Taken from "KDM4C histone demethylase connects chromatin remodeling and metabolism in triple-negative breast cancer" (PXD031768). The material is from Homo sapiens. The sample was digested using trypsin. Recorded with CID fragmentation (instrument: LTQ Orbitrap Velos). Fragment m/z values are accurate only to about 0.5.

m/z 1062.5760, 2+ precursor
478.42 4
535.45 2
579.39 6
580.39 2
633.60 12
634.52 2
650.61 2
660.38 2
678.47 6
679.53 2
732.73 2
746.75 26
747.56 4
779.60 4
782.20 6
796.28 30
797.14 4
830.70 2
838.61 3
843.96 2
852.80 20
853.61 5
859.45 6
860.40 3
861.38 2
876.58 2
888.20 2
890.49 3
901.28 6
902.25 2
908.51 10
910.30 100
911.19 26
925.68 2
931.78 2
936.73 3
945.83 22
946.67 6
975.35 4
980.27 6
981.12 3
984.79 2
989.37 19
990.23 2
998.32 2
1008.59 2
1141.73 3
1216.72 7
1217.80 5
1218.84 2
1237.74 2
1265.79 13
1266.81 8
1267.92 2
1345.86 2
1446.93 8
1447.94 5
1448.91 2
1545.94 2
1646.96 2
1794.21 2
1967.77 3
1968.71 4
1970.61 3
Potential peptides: {"[TMT6plex]-TFTVTEK[TMT6plex]PEVIDASE": "99%"}
Mods: a TMT 6/10/11-plex tag on the N-terminus and a TMT 6/10/11-plex tag on K7
Formula: C89[13C]8H156N18[15N]2O32
Calculated monoisotopic mass: 2123.1404 Da
Share of listed intensity explained: 71%
Bonds covered: 12 of 14
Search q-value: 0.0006
Protein match: Immunoglobulin G-binding protein G (spg, P06654)
Protein positions: 277-291
Protein's organism: Streptococcus sp.
Neutral mass: 2123.137 Da
Cleavage: one end was not made by the enzyme
Order not fixed by the main ion series: T1-F2, P8-E9
Fragment matches:
910.30 b_12++
796.28 b_10++
746.75 b_9++
945.83 b_13++
852.80 b_11++
989.37 b_14++
1265.79 b_7
633.60 b_7++
908.51 b_6
1266.81 b_7 isotope
1446.93 y_11
1216.72 y_9
678.47 b_4
859.45 y_8
579.39 b_3
1447.94 y_11 isotope
1217.80 y_9 isotope
779.60 b_5
478.42 b_2
890.49 b_6-H2O
860.40 y_8 isotope
1545.94 y_12
580.39 b_3 isotope
660.38 b_4-H2O
1646.96 y_13
679.53 b_4 isotope